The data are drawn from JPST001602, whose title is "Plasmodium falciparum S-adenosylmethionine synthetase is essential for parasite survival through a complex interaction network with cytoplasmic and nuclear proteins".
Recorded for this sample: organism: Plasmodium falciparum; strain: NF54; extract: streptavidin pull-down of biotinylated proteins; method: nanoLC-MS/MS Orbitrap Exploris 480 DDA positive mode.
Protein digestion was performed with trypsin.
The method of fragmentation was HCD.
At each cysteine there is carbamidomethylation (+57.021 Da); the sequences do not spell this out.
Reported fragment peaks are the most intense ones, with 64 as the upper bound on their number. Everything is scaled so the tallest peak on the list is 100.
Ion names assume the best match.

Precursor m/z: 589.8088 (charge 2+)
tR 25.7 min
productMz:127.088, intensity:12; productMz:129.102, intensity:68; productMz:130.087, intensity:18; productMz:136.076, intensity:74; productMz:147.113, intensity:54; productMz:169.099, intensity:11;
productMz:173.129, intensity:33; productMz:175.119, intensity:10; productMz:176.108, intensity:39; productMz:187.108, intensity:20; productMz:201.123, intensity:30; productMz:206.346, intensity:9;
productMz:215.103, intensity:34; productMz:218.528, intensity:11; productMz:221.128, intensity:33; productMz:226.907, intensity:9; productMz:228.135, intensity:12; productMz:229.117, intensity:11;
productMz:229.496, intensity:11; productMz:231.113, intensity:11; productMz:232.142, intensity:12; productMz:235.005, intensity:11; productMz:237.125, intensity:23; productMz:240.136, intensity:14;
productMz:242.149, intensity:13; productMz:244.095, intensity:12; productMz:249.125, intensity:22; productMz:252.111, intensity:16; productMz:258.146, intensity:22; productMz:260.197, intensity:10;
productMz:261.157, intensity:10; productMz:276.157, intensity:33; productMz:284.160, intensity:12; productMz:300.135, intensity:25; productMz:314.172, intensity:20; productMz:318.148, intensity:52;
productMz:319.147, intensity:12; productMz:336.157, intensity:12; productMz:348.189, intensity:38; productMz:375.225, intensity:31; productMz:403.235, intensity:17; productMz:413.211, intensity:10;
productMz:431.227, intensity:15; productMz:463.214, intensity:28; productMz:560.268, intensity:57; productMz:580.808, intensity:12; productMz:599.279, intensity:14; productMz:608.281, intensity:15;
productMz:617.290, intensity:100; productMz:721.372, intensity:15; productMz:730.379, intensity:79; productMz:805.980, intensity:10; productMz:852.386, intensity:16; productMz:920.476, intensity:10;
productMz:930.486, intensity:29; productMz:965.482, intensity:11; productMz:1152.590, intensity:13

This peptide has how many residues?
Length: 12 residues.

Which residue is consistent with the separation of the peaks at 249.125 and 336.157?
A gap of 87.032 fits serine (S), residue mass 87.032.

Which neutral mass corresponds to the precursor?
Using (m/z − 1.00728) × 2, the mass is 1177.603 Da.

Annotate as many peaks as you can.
{"y1-H2O": 129.102, "y1-NH3": 130.087, "y1": 147.113, "internal SI-CO": 173.129, "y2-NH3": 187.108, "internal SI": 201.123, "a2": 221.128, "b2-H2O": 231.113, "b2": 249.125, "b3-H2O": 318.148, "b3": 336.157, "y4": 348.189, "b4-H2O": 431.227, "y5": 463.214, "y6": 560.268, "prec-H2O++": 580.808, "y7-H2O": 599.279, "y7": 617.290, "y8": 730.379, "y10": 930.486}

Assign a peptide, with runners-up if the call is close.
FTSIIGPN[Deamidated]GSGK - confident

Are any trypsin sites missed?
Missed cleavages: none.

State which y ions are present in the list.
y1, y4, y5, y6, y7, y8 and y10.

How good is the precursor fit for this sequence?
Theoretical m/z 589.8062; mass error +4.4 ppm.

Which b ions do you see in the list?
b2 and b3.